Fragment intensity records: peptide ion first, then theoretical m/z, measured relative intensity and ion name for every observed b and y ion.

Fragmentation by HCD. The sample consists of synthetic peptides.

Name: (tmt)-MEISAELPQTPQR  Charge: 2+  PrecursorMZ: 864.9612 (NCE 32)
mz 175.1190 abund 0.333 "y1"
mz 361.2107 abund 0.500 "b1"
mz 400.2303 abund 0.333 "y3"
mz 490.2533 abund 1.000 "b2"
mz 603.3373 abund 0.333 "b3"
mz 690.3694 abund 0.333 "b4"
mz 726.3893 abund 0.500 "y6"
mz 761.4065 abund 0.167 "b5"
mz 839.4734 abund 0.333 "y7"
mz 890.4491 abund 0.667 "b6"
mz 1003.5331 abund 0.500 "b7"
mz 1126.5851 abund 0.333 "y10"
mz 1239.6692 abund 0.167 "y11"

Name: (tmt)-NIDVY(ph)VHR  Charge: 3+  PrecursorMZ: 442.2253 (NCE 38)
mz 156.5926 abund 0.090 "y2++"
mz 175.1190 abund 0.590 "y1"
mz 206.1268 abund 0.040 "y3++"
mz 312.1779 abund 0.390 "y2"
mz 327.6416 abund 0.030 "y4++"
mz 344.2131 abund 0.910 "b1"
mz 411.2463 abund 0.320 "y3"
mz 457.2972 abund 0.420 "b2"
mz 572.3242 abund 1.000 "b3"
mz 654.2759 abund 0.460 "y4"
mz 671.3926 abund 0.180 "b4"
mz 753.3444 abund 0.120 "y5"
mz 868.3713 abund 0.050 "y6"
mz 914.4222 abund 0.030 "b5"

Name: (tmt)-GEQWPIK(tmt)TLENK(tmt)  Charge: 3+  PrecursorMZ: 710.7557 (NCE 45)
mz 287.1917 abund 0.200 "b1"
mz 376.2757 abund 0.240 "y1"
mz 416.2343 abund 0.670 "b2"
mz 490.3187 abund 0.270 "y2"
mz 544.2928 abund 1.000 "b3"
mz 595.8791 abund 0.030 "y6++"
mz 619.3613 abund 0.190 "y3"
mz 649.3871 abund 0.070 "b7++"
mz 652.4211 abund 0.030 "y7++"
mz 699.9109 abund 0.030 "b8++"
mz 700.9475 abund 0.070 "y8++"
mz 730.3721 abund 0.430 "b4"
mz 732.4453 abund 0.140 "y4"
mz 756.4529 abund 0.020 "b9++"
mz 827.4249 abund 0.080 "b5"
mz 833.4930 abund 0.190 "y5"
mz 940.5090 abund 0.100 "b6"
mz 1190.7509 abund 0.030 "y6"
mz 1303.8350 abund 0.010 "y7"
mz 1400.8877 abund 0.020 "y8"

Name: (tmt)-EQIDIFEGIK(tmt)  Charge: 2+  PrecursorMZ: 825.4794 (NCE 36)
mz 359.2128 abund 0.380 "b1"
mz 376.2757 abund 0.530 "y1"
mz 487.2714 abund 0.450 "b2"
mz 489.3598 abund 0.090 "y2"
mz 546.3813 abund 0.500 "y3"
mz 600.3555 abund 0.180 "b3"
mz 675.4238 abund 0.210 "y4"
mz 715.3824 abund 1.000 "b4"
mz 822.4922 abund 0.380 "y5"
mz 828.4664 abund 0.400 "b5"
mz 935.5764 abund 0.370 "y6"
mz 975.5349 abund 0.220 "b6"
mz 1050.6033 abund 0.290 "y7"
mz 1104.5775 abund 0.260 "b7"
mz 1161.5989 abund 0.200 "b8"
mz 1163.6874 abund 0.160 "y8"
mz 1274.6830 abund 0.160 "b9"
mz 1291.7460 abund 0.140 "y9"

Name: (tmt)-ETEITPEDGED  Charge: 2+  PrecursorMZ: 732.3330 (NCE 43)
mz 134.0448 abund 0.050 "y1"
mz 263.0874 abund 0.010 "y2"
mz 320.1089 abund 0.010 "y3"
mz 359.2128 abund 0.210 "b1"
mz 460.2605 abund 0.160 "b2"
mz 589.3031 abund 1.000 "b3"
mz 661.2311 abund 0.040 "y6"
mz 702.3871 abund 0.360 "b4"
mz 803.4348 abund 0.180 "b5"
mz 1029.5302 abund 0.010 "b7"
mz 1144.5571 abund 0.010 "b8"